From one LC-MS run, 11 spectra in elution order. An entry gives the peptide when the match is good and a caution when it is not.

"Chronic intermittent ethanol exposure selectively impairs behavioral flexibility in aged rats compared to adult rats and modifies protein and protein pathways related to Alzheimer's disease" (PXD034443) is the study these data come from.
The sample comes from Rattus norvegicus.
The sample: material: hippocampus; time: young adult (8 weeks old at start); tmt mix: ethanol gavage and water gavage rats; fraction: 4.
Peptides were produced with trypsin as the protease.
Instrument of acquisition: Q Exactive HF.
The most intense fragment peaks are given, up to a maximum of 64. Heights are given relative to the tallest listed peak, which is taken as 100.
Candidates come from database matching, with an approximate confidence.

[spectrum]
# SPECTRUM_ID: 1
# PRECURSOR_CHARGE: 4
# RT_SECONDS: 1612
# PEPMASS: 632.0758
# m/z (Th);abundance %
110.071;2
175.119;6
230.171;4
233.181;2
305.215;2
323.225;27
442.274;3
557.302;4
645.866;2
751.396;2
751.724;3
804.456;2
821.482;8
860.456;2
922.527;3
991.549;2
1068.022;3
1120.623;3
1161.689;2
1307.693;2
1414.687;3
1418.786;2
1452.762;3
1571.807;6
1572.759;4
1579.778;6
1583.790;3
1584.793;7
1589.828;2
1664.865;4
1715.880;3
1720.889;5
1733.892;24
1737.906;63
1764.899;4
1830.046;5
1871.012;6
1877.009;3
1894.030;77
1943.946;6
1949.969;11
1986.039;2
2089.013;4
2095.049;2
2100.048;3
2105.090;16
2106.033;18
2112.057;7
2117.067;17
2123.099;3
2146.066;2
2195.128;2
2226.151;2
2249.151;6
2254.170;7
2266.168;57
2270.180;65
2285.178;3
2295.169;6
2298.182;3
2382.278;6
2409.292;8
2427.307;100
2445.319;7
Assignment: unknown

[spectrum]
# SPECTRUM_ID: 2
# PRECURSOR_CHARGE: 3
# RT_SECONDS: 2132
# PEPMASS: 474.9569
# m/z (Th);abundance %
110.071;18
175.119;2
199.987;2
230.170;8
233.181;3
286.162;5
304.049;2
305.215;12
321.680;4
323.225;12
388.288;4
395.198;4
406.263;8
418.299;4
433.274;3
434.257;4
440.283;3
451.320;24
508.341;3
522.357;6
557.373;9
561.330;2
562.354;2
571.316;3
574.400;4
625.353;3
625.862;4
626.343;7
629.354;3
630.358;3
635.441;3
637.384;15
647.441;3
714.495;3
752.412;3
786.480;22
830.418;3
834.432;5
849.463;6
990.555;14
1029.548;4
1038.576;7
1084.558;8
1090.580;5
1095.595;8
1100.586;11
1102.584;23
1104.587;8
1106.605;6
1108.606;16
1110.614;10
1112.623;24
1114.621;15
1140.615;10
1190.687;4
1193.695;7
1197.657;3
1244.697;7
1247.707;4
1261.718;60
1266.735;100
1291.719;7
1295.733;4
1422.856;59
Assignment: none found

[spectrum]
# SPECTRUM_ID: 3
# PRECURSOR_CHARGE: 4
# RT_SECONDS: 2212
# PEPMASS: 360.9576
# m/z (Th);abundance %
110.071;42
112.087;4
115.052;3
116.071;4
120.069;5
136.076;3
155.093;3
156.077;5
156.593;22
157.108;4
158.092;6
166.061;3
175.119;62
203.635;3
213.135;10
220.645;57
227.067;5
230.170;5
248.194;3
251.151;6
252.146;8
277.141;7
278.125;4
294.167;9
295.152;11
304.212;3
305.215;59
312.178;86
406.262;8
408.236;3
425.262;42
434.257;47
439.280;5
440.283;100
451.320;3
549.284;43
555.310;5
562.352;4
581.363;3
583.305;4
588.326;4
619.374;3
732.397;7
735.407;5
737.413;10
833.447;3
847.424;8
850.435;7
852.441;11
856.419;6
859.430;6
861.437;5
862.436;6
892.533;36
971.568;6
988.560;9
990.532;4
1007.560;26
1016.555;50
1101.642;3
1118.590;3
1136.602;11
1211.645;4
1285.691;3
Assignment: unidentified

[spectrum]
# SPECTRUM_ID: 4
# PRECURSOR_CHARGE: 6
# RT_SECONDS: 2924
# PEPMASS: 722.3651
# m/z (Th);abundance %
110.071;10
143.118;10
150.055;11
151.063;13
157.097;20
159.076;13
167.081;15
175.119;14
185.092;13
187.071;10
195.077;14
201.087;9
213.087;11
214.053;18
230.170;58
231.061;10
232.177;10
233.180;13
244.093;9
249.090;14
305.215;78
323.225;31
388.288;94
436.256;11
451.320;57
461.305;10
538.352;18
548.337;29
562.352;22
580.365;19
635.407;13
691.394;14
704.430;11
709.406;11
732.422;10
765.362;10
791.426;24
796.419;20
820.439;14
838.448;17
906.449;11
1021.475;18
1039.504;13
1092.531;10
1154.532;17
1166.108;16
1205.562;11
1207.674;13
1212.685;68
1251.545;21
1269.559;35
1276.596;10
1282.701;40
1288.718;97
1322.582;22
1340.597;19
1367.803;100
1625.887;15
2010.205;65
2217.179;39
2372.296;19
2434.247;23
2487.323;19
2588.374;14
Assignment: no confident match

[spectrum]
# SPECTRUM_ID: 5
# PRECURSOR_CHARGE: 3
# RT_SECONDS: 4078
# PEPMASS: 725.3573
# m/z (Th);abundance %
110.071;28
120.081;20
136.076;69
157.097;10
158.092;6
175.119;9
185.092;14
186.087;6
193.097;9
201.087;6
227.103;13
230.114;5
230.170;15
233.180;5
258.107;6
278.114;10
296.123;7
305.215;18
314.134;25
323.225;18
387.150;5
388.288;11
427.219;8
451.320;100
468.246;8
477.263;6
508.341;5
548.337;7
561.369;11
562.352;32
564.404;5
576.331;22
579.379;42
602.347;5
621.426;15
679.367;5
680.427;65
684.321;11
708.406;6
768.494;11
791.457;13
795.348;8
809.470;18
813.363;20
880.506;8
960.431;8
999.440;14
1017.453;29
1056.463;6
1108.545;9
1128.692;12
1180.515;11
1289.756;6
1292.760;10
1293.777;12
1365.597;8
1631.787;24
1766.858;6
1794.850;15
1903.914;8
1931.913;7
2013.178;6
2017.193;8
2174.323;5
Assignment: no peptide assigned

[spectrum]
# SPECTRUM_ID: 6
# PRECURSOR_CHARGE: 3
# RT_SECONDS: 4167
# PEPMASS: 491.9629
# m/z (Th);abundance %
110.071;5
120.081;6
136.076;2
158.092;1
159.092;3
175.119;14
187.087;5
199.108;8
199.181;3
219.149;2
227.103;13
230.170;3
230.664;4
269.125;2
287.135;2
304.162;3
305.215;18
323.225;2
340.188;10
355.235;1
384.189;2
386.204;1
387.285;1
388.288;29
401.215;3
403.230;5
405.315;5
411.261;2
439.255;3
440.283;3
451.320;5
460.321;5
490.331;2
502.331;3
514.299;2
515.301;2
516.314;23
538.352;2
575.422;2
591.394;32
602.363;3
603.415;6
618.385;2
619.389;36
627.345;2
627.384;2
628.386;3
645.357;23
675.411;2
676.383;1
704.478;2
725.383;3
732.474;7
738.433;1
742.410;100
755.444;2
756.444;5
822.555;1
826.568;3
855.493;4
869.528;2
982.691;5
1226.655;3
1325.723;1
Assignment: unassigned

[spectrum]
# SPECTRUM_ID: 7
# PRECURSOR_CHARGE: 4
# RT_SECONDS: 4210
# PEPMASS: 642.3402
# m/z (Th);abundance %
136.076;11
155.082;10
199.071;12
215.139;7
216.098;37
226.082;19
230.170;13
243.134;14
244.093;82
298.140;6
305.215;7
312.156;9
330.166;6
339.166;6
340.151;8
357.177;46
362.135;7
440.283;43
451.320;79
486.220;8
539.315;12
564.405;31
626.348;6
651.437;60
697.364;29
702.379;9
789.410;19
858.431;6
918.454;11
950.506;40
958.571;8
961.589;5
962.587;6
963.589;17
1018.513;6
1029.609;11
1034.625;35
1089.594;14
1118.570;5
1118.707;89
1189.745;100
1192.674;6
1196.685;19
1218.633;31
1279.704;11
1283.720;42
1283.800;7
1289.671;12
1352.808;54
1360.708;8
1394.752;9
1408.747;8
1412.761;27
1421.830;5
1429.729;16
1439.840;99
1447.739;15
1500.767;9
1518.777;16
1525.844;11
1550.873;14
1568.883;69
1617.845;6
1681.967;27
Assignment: none found

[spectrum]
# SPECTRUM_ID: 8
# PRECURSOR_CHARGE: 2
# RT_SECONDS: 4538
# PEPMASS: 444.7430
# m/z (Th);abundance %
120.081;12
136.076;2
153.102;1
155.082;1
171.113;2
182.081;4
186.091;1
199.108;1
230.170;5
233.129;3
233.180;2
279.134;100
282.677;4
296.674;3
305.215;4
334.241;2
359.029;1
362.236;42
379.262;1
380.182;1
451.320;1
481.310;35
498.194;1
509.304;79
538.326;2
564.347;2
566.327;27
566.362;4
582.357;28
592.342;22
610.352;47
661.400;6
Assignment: no peptide assigned

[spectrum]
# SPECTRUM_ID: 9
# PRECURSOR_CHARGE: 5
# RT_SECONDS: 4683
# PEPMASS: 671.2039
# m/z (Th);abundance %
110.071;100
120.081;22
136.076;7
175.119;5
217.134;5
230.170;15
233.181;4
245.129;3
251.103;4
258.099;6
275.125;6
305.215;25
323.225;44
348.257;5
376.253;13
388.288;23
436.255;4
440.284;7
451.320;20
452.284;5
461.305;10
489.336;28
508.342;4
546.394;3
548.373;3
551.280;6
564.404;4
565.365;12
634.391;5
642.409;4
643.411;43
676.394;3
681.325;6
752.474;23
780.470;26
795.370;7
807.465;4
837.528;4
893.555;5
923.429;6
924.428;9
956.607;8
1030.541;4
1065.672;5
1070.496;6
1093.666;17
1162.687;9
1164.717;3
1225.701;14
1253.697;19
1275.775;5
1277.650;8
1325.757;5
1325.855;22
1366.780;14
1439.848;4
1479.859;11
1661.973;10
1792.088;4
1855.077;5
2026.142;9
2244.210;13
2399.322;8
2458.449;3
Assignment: unknown

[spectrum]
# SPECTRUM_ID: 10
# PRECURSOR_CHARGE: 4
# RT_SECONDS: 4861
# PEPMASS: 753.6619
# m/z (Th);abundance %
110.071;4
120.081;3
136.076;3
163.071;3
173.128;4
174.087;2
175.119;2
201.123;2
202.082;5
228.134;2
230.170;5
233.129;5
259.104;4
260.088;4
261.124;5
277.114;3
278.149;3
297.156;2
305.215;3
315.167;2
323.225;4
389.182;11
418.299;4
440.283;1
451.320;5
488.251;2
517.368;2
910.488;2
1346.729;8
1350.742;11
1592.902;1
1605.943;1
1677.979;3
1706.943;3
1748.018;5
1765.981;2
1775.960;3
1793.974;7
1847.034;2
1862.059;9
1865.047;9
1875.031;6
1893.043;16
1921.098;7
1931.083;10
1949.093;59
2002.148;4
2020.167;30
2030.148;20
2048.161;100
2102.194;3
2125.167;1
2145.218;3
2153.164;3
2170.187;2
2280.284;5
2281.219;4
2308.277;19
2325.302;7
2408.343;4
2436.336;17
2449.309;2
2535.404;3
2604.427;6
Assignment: no reliable match

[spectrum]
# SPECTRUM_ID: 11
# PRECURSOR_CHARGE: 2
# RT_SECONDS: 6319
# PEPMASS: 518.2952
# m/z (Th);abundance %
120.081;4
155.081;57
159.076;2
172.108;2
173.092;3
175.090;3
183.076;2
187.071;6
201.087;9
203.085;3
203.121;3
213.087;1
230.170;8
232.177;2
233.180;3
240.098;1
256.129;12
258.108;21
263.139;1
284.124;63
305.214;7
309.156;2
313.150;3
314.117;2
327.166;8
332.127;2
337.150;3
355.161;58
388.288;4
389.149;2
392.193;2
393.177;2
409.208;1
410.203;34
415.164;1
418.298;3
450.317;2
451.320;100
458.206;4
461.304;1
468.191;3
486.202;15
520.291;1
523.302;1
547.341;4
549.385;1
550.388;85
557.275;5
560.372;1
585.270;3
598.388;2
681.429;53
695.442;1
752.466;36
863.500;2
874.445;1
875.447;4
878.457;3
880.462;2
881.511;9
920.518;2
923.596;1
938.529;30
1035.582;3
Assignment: not identified